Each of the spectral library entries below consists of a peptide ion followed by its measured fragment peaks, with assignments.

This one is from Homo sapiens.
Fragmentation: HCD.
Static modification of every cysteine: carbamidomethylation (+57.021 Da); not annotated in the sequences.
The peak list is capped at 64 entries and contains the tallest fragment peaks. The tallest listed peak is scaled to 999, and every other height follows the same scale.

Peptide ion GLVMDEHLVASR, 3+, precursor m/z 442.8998
110.0717, 147 "immonium H"; 136.0760, 25; 143.1181, 999 "a2"
155.1181, 177; 158.0924, 25 "y1-NH3"; 171.1130, 375 "b2"
175.1190, 121 "y1"; 185.1651, 320 "internal-LV-CO"; 201.0688, 25
203.1214, 214 "internal-VM-CO"; 213.1600, 204 "internal-LV"; 225.1599, 53
231.1169, 58 "internal-VM"; 239.0948, 28; 245.0770, 25 "internal-DE"
245.1243, 37 "y2-NH3"; 247.0750, 69 "internal-MD"; 249.0982, 64 "internal-EH-H2O"
251.1506, 33 "internal-HL"; 262.1511, 84 "y2"; 267.1088, 94 "internal-EH"
270.1814, 84 "b3"; 284.1970, 35 "internal-LVA"; 302.1682, 188
333.1884, 262 "y3"; 337.6870, 61; 341.7037, 298 "y6^2+"
346.1455, 49 "internal-VMD"; 362.1808, 29 "internal-EHL-H2O"; 375.2363, 25
380.1913, 52 "internal-EHL"; 382.1357, 90 "internal-DEH"; 397.2198, 155 "y7-H2O^2+"
406.2250, 179 "y7^2+"; 432.2566, 531 "y4"; 434.2545, 28
454.7333, 29 "y8-H2O^2+"; 463.7385, 377 "y8^2+"; 485.1809, 61
495.2205, 37 "internal-DEHL"; 506.2732, 51; 513.1759, 92 "internal-MDEH"
520.2568, 57 "y9-H2O^2+"; 529.2592, 799 "y9^2+"; 545.3417, 578 "y5"
569.7884, 40 "y10-H2O^2+"; 578.7937, 458 "y10^2+"; 584.2530, 58
594.2877, 27; 598.2664, 49; 602.3277, 25
603.3290, 323; 612.2438, 64; 626.2596, 57
627.2661, 72; 657.3401, 25; 674.3660, 567
682.3996, 277 "y6"; 725.3270, 77; 787.4498, 43
811.4446, 114 "y7"; 824.3907, 24; 926.4706, 331 "y8"
1057.5072, 46 "y9"
Certainty: confident

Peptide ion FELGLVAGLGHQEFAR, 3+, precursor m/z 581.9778
110.0719, 31 "immonium H"; 120.0813, 957 "immonium F"; 131.1183, 34
143.1182, 89 "internal-LG-CO"; 171.1132, 145 "internal-LG"; 175.1194, 100 "y1"
185.1653, 54; 186.0918, 148; 215.1396, 32
225.1239, 54; 225.1594, 32; 228.1348, 63 "internal-VAG"
231.1131, 30; 239.1758, 60; 242.1504, 95 "internal-AGL"
246.1565, 41 "y2"; 249.1239, 999 "a2"; 270.1817, 134 "internal-GLV"
277.1189, 828 "b2"; 284.1974, 222 "internal-LGL"; 299.1720, 32 "internal-AGLG"
300.1541, 38 "internal-ELG"; 313.2240, 48; 315.0408, 34
341.2191, 84 "internal-GLVA"; 355.2339, 31; 355.2722, 55
367.2349, 44; 370.2463, 30; 383.2661, 33 "internal-LGLV"
390.2027, 38 "b3"; 393.2252, 99 "y3"; 394.1930, 79 "y6^2+"
398.2411, 38; 409.2831, 31; 412.2545, 32
422.7074, 110 "y7^2+"; 426.3080, 30; 447.2243, 44 "b4"
466.3041, 32; 479.2497, 61 "y8^2+"; 483.3301, 44
507.7609, 251 "y9^2+"; 511.3254, 37; 515.7924, 36
522.2685, 108 "y4"; 530.3333, 37; 534.7708, 30 "y10-NH3^2+"
543.2797, 477 "y10^2+"; 592.8138, 320 "y11^2+"; 649.3559, 74 "y12^2+"
650.3275, 215 "y5"; 677.8664, 268 "y13^2+"; 734.4084, 243 "y14^2+"
787.3857, 171 "y6"; 790.4754, 40; 791.4880, 56
844.4077, 507 "y7"; 919.5265, 90; 920.5297, 158
957.4930, 108 "y8"; 1014.5139, 459 "y9"; 1085.5514, 479 "y10"
1184.6207, 94 "y11"
Certainty: confident

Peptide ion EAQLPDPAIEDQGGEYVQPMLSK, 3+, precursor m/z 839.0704
136.0750, 115 "immonium Y"; 138.9552, 44; 147.1125, 48 "y1"
148.1199, 44; 183.0755, 53 "b2-H2O"; 184.7962, 52
221.9527, 50; 228.1309, 68; 234.1438, 160 "y2"
256.8077, 60; 299.0952, 81; 311.1332, 369 "b3-H2O"
329.1444, 481 "b3"; 347.2284, 61 "y3"; 355.1219, 88
381.1765, 65 "internal-PDPA"; 398.1632, 71; 442.2277, 84 "b4"
494.2577, 73 "internal-PDPAI"; 575.3218, 999 "y5"; 598.2079, 80
686.3545, 323 "y6-NH3"; 703.3736, 237 "y6"; 738.3386, 74
802.4387, 113 "y7"; 803.4542, 106; 935.4720, 86 "b9"
936.4777, 111; 965.5065, 131 "y8"; 978.9833, 77
1151.5778, 119 "y10"; 1162.5698, 114; 1208.5880, 137 "y11"
1210.5760, 102; 1421.5081, 109; 2241.5959, 174
2344.6606, 93; 2435.5994, 96
Certainty: confident